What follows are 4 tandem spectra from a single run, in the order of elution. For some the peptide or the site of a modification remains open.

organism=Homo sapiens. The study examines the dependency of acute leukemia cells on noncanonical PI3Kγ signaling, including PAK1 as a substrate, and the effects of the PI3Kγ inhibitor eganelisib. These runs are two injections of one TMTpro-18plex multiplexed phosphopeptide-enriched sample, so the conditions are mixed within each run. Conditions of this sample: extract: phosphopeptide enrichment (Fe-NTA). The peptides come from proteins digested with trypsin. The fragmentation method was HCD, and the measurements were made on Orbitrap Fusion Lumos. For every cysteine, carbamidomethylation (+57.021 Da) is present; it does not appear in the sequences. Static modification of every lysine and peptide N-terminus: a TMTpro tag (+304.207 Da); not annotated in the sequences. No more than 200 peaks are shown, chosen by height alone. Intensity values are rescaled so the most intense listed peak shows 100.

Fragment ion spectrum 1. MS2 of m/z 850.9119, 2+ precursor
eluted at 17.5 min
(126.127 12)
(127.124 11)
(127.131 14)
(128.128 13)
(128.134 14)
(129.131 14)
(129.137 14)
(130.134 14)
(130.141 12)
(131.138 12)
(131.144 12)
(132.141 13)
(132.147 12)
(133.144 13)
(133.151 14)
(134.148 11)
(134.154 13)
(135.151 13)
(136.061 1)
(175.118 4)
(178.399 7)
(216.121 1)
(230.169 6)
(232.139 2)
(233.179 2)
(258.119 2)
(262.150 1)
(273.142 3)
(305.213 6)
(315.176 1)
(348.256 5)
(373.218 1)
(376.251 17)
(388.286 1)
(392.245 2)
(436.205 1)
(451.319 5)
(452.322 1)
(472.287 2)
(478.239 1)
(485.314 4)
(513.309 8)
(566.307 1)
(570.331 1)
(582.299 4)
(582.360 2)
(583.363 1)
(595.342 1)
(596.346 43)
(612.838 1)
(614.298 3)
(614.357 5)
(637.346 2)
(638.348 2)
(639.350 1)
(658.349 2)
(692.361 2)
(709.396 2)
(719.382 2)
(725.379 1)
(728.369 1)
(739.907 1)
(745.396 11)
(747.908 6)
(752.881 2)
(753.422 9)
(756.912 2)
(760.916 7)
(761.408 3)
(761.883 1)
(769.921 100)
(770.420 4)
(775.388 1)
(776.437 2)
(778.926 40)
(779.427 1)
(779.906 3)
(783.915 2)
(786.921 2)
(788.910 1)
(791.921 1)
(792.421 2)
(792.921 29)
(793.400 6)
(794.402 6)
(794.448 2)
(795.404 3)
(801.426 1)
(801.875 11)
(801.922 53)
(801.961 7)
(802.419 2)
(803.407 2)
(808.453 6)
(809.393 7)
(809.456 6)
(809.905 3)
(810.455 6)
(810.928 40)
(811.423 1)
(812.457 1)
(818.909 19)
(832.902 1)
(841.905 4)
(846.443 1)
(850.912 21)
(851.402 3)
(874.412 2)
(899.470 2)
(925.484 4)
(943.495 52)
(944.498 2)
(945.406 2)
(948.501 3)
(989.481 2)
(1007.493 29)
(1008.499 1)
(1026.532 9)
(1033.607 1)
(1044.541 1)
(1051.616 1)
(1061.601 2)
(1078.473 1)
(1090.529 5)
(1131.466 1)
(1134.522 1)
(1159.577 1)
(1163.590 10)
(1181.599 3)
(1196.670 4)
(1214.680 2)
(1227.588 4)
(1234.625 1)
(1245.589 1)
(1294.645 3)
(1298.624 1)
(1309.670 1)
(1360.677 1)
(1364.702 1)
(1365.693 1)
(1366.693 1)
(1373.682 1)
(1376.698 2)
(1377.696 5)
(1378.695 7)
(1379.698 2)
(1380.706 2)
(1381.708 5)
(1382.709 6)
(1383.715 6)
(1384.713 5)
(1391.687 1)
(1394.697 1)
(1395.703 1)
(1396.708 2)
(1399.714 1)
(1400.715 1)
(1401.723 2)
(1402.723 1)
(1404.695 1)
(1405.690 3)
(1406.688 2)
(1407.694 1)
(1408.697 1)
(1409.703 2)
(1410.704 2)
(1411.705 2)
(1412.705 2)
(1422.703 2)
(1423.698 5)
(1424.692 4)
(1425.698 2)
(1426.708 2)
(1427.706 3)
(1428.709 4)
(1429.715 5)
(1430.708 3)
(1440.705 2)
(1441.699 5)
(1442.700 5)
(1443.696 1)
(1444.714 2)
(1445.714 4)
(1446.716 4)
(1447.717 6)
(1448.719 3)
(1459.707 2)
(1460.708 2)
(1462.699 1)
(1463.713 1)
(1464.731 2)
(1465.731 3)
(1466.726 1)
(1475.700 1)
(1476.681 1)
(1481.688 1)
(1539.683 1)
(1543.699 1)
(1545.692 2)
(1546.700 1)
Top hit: AHT[+79.9663]PTPGIYM[+15.9949]GR
Confidence: firm
Marked peaks: 126.127 reporter, 127.124 reporter, 127.131 reporter, 128.128 reporter, 128.134 reporter, 129.131 reporter, 129.137 reporter, 130.134 reporter, 130.141 reporter, 131.138 reporter, 131.144 reporter, 132.141 reporter, 132.147 reporter, 133.144 reporter, 133.151 reporter, 134.148 reporter, 134.154 reporter, 135.151 reporter, 175.118 y1, 232.139 y2, 305.213 tag ion, 315.176 y3-CH4SO, 348.256 a1, 376.251 b1, 478.239 y4-CH4SO, 485.314 a2, 513.309 b2, 596.346 b3-H3PO4, 612.838 b9-H3PO4 2+, 614.298 y11-H3PO4 2+, 745.396 y7-CH4SO, 794.448 b5-H3PO4, 801.922 parent-H3PO4 2+, 802.419 parent-H3PO4 2+ isotope, 809.393 y7, 818.909 parent-CH4SO 2+, 841.905 parent-H2O 2+, 846.443 y8-CH4SO, 850.912 parent 2+, 874.412 b5-H2O, 943.495 y9-CH4SO, 944.498 y9-CH4SO isotope, 989.481 b6, 1007.493 y9, 1008.499 y9 isotope, 1061.601 b8-H3PO4, 1090.529 y10-H3PO4, 1159.577 b8, 1227.588 y11-H3PO4, 1428.709 b11-H3PO4, 1429.715 b11-H3PO4 isotope, 1430.708 b11-H3PO4 2nd isotope, 1462.699 b11-CH4SO, 1463.713 b11-CH4SO isotope

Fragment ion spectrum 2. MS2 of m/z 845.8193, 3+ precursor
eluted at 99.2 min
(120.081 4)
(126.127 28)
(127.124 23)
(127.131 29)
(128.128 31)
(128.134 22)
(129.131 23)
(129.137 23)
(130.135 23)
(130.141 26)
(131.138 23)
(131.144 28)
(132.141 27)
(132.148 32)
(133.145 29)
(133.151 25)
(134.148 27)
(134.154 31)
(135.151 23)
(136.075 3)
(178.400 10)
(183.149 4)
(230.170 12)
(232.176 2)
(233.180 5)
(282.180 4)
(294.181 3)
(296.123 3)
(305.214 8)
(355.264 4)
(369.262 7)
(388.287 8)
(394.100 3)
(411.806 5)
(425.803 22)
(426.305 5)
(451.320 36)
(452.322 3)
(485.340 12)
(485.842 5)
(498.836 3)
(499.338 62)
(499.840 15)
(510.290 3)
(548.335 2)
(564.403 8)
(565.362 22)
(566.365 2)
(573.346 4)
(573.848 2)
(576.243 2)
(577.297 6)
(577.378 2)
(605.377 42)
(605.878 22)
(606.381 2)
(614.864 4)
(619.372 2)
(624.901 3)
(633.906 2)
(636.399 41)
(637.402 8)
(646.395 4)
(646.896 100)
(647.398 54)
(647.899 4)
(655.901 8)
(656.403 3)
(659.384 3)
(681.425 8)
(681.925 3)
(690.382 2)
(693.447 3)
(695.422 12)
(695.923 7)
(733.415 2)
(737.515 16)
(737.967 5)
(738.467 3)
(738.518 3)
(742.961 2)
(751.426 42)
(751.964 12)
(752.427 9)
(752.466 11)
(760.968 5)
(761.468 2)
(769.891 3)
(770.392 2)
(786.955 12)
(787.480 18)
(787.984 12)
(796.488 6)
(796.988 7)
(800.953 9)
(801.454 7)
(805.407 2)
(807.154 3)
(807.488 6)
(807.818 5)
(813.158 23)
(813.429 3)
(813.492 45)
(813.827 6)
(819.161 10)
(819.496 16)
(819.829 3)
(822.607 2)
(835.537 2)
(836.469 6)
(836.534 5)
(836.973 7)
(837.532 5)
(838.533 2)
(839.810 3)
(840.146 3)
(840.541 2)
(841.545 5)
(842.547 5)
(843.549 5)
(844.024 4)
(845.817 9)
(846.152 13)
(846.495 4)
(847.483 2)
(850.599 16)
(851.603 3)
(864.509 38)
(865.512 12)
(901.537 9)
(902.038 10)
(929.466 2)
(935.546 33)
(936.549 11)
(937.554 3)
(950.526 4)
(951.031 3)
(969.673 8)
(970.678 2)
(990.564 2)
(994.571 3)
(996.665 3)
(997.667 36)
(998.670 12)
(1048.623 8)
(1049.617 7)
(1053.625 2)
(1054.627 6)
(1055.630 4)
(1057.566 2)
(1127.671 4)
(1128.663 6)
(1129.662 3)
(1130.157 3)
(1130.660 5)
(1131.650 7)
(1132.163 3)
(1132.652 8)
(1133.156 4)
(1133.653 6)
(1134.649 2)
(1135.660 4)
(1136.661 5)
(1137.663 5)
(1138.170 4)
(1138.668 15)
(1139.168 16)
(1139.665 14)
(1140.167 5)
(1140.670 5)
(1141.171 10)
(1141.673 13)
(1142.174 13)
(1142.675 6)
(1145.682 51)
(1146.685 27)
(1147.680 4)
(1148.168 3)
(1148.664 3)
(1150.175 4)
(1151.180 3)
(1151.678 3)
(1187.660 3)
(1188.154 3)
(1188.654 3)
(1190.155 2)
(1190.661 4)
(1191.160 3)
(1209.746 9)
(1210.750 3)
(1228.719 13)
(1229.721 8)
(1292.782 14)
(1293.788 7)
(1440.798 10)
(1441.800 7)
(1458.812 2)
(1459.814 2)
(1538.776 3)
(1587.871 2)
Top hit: KLFPDT[+79.9663]PLALDANK
Confidence: firm
Marked peaks: 120.081 F immonium, 126.127 reporter, 127.124 reporter, 127.131 reporter, 128.128 reporter, 128.134 reporter, 129.131 reporter, 129.137 reporter, 130.135 reporter, 130.141 reporter, 131.138 reporter, 131.144 reporter, 132.141 reporter, 132.148 reporter, 133.145 reporter, 133.151 reporter, 134.148 reporter, 134.154 reporter, 135.151 reporter, 282.180 internal-PLA, 305.214 tag ion, 369.262 b1 2+, 394.100 internal-PDT[+79.9663], 425.803 b2 2+, 426.305 b2 2+ isotope, 451.320 y1, 452.322 y1 isotope, 499.338 b3 2+, 499.840 b3 2+ isotope, 510.290 internal-PLALD, 548.335 y2-NH3, 565.362 y2, 566.365 y2 isotope, 573.346 y8 2+, 573.848 y8 2+ isotope, 605.377 b5 2+, 605.878 b5 2+ isotope, 606.381 b5 2+ 2nd isotope, 614.864 y9-H3PO4 2+, 619.372 y3-NH3, 636.399 y3, 637.402 y3 isotope, 646.896 b6-H3PO4 2+, 647.398 b6-H3PO4 2+ isotope, 647.899 b6-H3PO4 2+ 2nd isotope, 695.422 b7-H3PO4 2+, 695.923 b7-H3PO4 2+ isotope, 733.415 y4-H2O, 737.515 b1, 738.518 b1 isotope, 751.426 y4, 751.964 b8-H3PO4 2+, 752.427 y4 isotope, 752.466 b8-H3PO4 2+ isotope, 769.891 y11 2+, 770.392 y11 2+ isotope, 787.480 b9-H3PO4 2+, 787.984 b9-H3PO4 2+ isotope, 800.953 b8 2+, 801.454 b8 2+ isotope, 813.158 parent-H3PO4 3+, 813.492 parent-H3PO4 3+ isotope, 813.827 parent-H3PO4 3+ 2nd isotope, 822.607 a2, 836.469 b9 2+, 836.973 b9 2+ isotope, 839.810 parent-H2O 3+, 840.146 parent-H2O 3+ isotope, 844.024 b10-H3PO4 2+, 845.817 parent 3+, 846.152 parent 3+ isotope, 847.483 y5-NH3, 850.599 b2, 851.603 b2 isotope, 864.509 y5, 865.512 y5 isotope, 901.537 b11-H3PO4 2+, 902.038 b11-H3PO4 2+ isotope, 935.546 y6, 936.549 y6 isotope, 937.554 y6 2nd isotope, 950.526 b11 2+, 951.031 b11 2+ isotope, 969.673 a3, 970.678 a3 isotope, 997.667 b3, 998.670 b3 isotope, 1048.623 y7, 1049.617 y7 isotope, 1127.671 y8-H2O, 1128.663 y8-NH3, 1129.662 y8-NH3 isotope, 1145.682 y8, 1146.685 y8 isotope, 1147.680 y8 2nd isotope, 1209.746 b5, 1210.750 b5 isotope, 1228.719 y9-H3PO4, 1229.721 y9-H3PO4 isotope, 1292.782 b6-H3PO4, 1293.788 b6-H3PO4 isotope, 1440.798 y11-H3PO4, 1441.800 y11-H3PO4 isotope, 1538.776 y11, 1587.871 y12-H3PO4

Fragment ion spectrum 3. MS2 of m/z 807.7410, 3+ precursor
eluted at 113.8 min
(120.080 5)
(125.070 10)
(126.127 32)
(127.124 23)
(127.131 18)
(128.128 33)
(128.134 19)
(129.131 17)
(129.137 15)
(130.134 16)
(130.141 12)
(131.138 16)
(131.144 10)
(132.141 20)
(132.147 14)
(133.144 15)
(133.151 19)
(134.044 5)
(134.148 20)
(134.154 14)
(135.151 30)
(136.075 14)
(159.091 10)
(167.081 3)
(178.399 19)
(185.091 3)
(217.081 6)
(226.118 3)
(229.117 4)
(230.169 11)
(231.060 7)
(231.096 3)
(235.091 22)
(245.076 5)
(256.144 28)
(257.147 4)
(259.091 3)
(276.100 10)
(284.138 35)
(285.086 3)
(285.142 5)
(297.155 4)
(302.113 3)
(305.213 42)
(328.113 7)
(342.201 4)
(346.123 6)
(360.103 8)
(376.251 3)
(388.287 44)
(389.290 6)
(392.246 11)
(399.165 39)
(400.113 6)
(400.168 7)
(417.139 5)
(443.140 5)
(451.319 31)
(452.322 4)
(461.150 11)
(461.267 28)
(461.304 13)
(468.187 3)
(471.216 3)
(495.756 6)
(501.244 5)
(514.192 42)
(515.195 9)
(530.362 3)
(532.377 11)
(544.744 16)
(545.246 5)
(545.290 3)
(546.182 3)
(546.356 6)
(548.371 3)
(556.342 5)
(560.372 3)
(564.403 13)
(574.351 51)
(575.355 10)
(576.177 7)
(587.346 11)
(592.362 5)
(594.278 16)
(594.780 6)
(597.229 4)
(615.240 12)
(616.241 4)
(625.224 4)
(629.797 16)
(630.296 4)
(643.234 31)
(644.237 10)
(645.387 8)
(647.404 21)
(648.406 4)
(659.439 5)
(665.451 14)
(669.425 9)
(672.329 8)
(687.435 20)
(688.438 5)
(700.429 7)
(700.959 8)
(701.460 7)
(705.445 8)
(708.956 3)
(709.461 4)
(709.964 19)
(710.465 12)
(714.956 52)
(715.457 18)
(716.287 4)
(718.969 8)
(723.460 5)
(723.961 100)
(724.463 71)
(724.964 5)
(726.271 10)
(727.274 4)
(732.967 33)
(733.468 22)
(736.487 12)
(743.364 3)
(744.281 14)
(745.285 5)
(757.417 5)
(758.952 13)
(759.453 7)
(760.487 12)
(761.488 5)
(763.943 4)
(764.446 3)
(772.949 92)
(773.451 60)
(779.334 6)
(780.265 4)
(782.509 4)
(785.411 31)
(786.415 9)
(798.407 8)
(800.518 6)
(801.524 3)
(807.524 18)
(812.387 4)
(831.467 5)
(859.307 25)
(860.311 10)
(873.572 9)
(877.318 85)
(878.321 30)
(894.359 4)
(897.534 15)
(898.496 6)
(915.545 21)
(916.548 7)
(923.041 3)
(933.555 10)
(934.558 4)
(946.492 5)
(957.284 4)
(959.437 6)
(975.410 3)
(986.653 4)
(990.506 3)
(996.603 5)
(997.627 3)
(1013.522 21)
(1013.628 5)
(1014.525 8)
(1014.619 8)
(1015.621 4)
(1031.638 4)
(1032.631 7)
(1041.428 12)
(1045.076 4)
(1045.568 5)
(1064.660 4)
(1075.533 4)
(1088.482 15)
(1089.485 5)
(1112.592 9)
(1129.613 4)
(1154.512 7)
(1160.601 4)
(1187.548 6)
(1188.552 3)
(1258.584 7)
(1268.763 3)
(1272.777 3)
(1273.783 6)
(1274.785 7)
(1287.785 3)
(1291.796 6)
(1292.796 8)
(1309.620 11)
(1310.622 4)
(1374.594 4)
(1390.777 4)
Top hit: SS[+79.9663]ILLDVKPWDDETD
Confidence: firm
Marked peaks: 126.127 reporter, 127.124 reporter, 127.131 reporter, 128.128 reporter, 128.134 reporter, 129.131 reporter, 129.137 reporter, 130.134 reporter, 130.141 reporter, 131.138 reporter, 131.144 reporter, 132.141 reporter, 132.147 reporter, 133.144 reporter, 133.151 reporter, 134.148 reporter, 134.154 reporter, 135.151 reporter, 159.091 W immonium, 217.081 y2-H2O, 235.091 y2, 305.213 tag ion, 342.201 internal-LLD, 346.123 y3-H2O, 360.103 internal-DDE, 392.246 b1, 399.165 internal-PWD, 400.168 internal-PWD isotope, 417.139 internal-WDD, 461.150 y4-H2O, 461.267 b2-H3PO4, 514.192 internal-PWDD, 515.195 internal-PWDD isotope, 546.182 internal-WDDE, 574.351 b3-H3PO4, 575.355 b3-H3PO4 isotope, 576.177 y5-H2O, 643.234 internal-PWDDE, 644.237 internal-PWDDE isotope, 647.404 internal-DVK, 648.406 internal-DVK isotope, 672.329 b3, 687.435 b4-H3PO4, 688.438 b4-H3PO4 isotope, 723.961 b8-H3PO4 2+, 724.463 b8-H3PO4 2+ isotope, 724.964 b8-H3PO4 2+ 2nd isotope, 744.281 internal-PWDDET, 745.285 internal-PWDDET isotope, 757.417 a4, 760.487 internal-LDVK, 761.488 internal-LDVK isotope, 763.943 b8-H2O 2+, 764.446 b8-H2O 2+ isotope, 772.949 b8 2+, 773.451 b8 2+ isotope, 780.265 y6, 785.411 b4, 786.415 b4 isotope, 800.518 b5-H3PO4, 801.524 b5-H3PO4 isotope, 831.467 internal-KPWD, 859.307 y7-H2O, 860.311 y7-H2O isotope, 877.318 y7, 878.321 y7 isotope, 898.496 b5, 915.545 b6-H3PO4, 916.548 b6-H3PO4 isotope, 923.041 b11-H3PO4 2+, 1013.522 b6, 1014.525 b6 isotope, 1014.619 b7-H3PO4, 1015.621 b7-H3PO4 isotope, 1045.076 b13-H3PO4 2+, 1045.568 b13-H3PO4 2+ isotope, 1112.592 b7, 1309.620 y8, 1310.622 y8 isotope

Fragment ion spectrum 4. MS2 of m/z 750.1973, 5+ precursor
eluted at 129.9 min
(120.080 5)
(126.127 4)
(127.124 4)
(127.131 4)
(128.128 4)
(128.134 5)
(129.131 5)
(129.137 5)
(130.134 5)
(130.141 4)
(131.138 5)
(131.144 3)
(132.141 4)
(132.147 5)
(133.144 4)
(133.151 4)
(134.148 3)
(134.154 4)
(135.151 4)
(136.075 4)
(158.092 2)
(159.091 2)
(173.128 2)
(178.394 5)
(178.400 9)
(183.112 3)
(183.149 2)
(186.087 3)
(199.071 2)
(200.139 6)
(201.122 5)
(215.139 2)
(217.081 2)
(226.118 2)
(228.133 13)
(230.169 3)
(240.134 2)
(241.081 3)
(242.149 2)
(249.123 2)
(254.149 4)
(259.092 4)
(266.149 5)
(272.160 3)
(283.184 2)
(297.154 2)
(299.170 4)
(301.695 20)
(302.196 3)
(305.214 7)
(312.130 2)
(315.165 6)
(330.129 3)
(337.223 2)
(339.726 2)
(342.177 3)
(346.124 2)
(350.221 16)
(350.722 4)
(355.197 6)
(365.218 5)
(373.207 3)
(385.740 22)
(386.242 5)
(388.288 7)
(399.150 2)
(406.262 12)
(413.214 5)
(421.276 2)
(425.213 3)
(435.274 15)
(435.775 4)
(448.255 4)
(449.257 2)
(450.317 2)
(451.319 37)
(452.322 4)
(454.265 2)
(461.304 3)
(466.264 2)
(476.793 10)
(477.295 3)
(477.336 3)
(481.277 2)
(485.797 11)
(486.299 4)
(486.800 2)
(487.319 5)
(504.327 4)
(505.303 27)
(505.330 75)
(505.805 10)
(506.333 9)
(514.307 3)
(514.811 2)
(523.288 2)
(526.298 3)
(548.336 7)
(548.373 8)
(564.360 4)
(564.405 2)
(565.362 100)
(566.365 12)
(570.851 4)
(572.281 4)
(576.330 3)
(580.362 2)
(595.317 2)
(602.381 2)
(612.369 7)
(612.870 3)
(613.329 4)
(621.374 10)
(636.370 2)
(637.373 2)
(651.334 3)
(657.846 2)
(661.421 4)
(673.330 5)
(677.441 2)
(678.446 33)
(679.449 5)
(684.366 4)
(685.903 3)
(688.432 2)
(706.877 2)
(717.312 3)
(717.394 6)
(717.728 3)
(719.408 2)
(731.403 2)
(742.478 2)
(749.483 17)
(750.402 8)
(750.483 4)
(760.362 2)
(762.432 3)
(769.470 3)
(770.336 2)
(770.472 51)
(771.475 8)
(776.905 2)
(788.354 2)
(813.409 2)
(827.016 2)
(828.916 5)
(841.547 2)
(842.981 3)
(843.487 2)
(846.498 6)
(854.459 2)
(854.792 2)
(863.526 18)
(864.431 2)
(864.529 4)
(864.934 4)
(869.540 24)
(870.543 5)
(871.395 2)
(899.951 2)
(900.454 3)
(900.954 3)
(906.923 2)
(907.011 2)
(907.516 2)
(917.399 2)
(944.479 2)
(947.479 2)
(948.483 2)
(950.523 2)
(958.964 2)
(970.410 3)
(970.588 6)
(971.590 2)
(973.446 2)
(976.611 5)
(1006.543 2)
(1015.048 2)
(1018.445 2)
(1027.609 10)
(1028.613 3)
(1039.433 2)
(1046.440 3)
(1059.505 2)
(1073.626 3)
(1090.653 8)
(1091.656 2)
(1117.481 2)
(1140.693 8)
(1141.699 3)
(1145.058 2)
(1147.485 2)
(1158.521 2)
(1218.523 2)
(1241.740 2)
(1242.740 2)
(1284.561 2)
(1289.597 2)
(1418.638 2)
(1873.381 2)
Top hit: TVPPAVTGIT[+79.9663]FLSGGQSEEEASINLNAINK picked at isotope +1
Confidence: tentative
Runners-up: TVPPAVTGITFLS[+79.9663]GGQSEEEASINLNAINK picked at isotope +1 [speculative]
Marked peaks, taking the likeliest candidate: 120.080 F immonium, 126.127 reporter, 127.124 reporter, 127.131 reporter, 128.128 reporter, 128.134 reporter, 129.131 reporter, 129.137 reporter, 130.134 reporter, 130.141 reporter, 131.138 reporter, 131.144 reporter, 132.141 reporter, 132.147 reporter, 133.144 reporter, 133.151 reporter, 134.148 reporter, 134.154 reporter, 135.151 reporter, 158.092 internal-GQ-CO, 173.128 internal-VT-CO, 183.112 internal-VT-H2O, 186.087 internal-GQ, 199.071 internal-SE-H2O, 200.139 internal-IN-CO, 201.122 internal-VT, 217.081 internal-SE, 228.133 internal-IN, 241.081 internal-EE-H2O, 254.149 internal-AVT-H2O, 259.092 internal-EE, 266.149 internal-PPA, 272.160 internal-AVT, 283.184 y2 2+, 297.154 internal-SIN-H2O, 299.170 internal-LNA, 305.214 tag ion, 315.165 internal-SIN, 330.129 internal-EEA, 339.726 y3 2+, 342.177 internal-NLN, 346.124 internal-SEE, 365.218 internal-VPPA, 406.262 b1, 413.214 internal-NLNA, 451.319 y1, 452.322 y1 isotope, 466.264 internal-PPAVT, 477.336 a2, 487.319 b2-H2O, 505.330 b2, 506.333 b2 isotope, 523.288 internal-PPAVTG, 548.336 y2-NH3, 565.362 y2, 566.365 y2 isotope, 602.381 b3, 661.421 y3-NH3, 678.446 y3, 679.449 y3 isotope, 742.478 a5, 770.472 b5, 771.475 b5 isotope, 841.547 a6, 846.498 y5-NH3, 863.526 y5, 864.529 y5 isotope, 869.540 b6, 870.543 b6 isotope, 970.588 b7, 971.590 b7 isotope, 976.611 y6, 1027.609 b8, 1028.613 b8 isotope, 1073.626 y7-NH3, 1090.653 y7, 1091.656 y7 isotope, 1140.693 b9, 1141.699 b9 isotope